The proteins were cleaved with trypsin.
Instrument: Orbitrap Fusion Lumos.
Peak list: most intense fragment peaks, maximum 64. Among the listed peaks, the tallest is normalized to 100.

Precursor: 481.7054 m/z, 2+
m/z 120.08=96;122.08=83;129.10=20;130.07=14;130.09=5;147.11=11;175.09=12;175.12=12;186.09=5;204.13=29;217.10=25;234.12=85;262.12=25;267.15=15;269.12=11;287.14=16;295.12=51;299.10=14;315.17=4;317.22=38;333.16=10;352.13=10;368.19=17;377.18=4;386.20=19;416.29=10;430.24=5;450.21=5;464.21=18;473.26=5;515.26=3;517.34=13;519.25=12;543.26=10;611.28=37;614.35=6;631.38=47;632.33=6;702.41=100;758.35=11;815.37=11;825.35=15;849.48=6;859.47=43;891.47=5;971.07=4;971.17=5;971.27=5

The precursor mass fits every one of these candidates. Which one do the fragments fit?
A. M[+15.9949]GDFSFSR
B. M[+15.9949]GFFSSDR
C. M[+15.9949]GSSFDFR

B fits best. Counting the matched b and y ions gives 3 for A, 7 for B and 3 for C.

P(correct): 99%
Annotation: [(120.08, "imm(F)"), (175.12, "y1"), (352.13, "b3"), (377.18, "y3"), (464.21, "y4"), (611.28, "y5"), (758.35, "y6"), (815.37, "y7")]
Likely interfering peptide: NFANTVIGK [z=2] - y1 147.11, y2 204.13, b2 262.12, y3 317.22, b3 333.16, y4 416.29, y5 517.34, y6 631.38, y7 702.41